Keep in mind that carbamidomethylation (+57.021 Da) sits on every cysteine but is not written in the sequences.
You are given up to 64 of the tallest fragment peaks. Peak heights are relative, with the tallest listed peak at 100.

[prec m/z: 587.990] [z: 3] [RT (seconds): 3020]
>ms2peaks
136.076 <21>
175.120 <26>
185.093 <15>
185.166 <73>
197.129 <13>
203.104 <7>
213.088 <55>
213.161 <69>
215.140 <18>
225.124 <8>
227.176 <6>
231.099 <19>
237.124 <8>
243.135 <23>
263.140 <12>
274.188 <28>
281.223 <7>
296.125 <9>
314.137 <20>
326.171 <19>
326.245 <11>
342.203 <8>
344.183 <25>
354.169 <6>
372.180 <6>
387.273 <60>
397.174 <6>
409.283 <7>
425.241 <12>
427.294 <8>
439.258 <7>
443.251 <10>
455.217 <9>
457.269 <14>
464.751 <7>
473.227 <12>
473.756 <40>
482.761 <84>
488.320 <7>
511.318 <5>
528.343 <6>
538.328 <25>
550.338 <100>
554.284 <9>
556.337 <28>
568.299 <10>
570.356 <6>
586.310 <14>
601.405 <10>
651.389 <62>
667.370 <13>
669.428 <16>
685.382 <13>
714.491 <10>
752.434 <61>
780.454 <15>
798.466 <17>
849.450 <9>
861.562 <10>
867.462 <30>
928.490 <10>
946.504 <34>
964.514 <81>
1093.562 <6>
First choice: VLLTELQ[+0.9840]PDTTYIVR
Est. probability: 0.90
Mods: deamidation on Q7; Elemental formula: C80H132N18O26; Theoretical neutral mass: 1760.9560 Da; Matched intensity: 86%; Bonds covered: 13 of 14; Protein: Ephrin type-A receptor 1 (EPHA1, P21709); Species: Homo sapiens; Measured neutral mass: 1760.948 Da; Residues whose order the peaks leave open: V1-L2
Annotation: y1 +R = 175.120; y2 +V = 274.188; y3 +I = 387.273; y4 +Y = 550.338; y5 +T = 651.389; y6 +T = 752.434; y7 +D = 867.462; y8 +P = 964.514; y8(2+) = 482.761; y9 +Q[+0.9840] = 1093.562; b2 +VL = 213.161; b3 +L = 326.245; b4 +T = 427.294; b5 +E = 556.337; b6 +L = 669.428; b7 +Q[+0.9840] = 798.466; y7-H2O = 849.450; y8-H2O = 946.504; y8-H2O(2+) = 473.756; b4-H2O = 409.283; b5-H2O = 538.328; b7-H2O = 780.454; a2 = 185.166; a5 = 528.343; internal PD-CO = 185.093; internal LT-H2O = 197.129; internal TT = 203.104; internal PD = 213.088; internal LT = 215.140; internal EL-H2O = 225.124; internal LL = 227.176; internal TE = 231.099; internal EL = 243.135; internal PDT-H2O = 296.125; internal PDT = 314.137; internal LTE-H2O = 326.171; internal LTE = 344.183; internal ELQ[+0.9840]-H2O = 354.169; internal ELQ[+0.9840] = 372.180; internal LQ[+0.9840]PD = 455.217; internal LLTE = 457.269; internal TELQ[+0.9840] = 473.227; imm(Y) = 136.076

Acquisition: The biological material was derived from Homo sapiens. Protease: trypsin. Which fragmentation method? HCD.